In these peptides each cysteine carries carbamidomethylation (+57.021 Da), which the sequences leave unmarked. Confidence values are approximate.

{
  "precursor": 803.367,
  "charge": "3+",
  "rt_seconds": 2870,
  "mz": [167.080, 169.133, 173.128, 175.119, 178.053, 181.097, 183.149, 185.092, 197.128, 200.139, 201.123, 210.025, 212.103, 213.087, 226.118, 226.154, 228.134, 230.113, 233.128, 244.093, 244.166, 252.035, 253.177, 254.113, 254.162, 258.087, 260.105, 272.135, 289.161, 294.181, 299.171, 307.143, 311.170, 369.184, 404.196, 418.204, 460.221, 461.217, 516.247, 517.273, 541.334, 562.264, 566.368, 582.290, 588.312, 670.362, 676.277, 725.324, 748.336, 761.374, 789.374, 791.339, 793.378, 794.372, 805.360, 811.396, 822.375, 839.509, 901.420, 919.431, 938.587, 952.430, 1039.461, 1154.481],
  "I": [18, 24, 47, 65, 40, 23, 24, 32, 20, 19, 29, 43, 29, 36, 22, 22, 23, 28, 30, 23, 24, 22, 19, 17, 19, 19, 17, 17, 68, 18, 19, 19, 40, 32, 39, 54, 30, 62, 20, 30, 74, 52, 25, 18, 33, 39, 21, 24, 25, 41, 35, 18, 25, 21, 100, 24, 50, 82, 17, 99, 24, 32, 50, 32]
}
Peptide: QTPSSPVNIAMQDSFGCAVENR (confidence 99%)
Matched intensity: 35% | Residues the ladder does not order: Q1-T2, P3-N8, I9-Q12
What each peak is: [(175.119, "y1"), (212.103, "b2-H2O"), (213.087, "b2-NH3"), (230.113, "b2"), (272.135, "y2-NH3"), (289.161, "y2"), (299.171, "a3"), (311.170, "internal PVN"), (418.204, "y3"), (517.273, "y4"), (582.290, "internal PSSPVN"), (588.312, "y5"), (748.336, "y6"), (793.378, "b8-H2O"), (794.372, "b8-NH3"), (805.360, "y7"), (811.396, "b8"), (952.430, "y8"), (1039.461, "y9"), (1154.481, "y10")]

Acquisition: The sample was sourced from Xenopus laevis. Experimental condition: material: oocyte lysate, cross-linked, size-exclusion void-volume fractions; time: stage II oocyte. The proteins underwent trypsin digestion. Mass spectrometer: Q Exactive.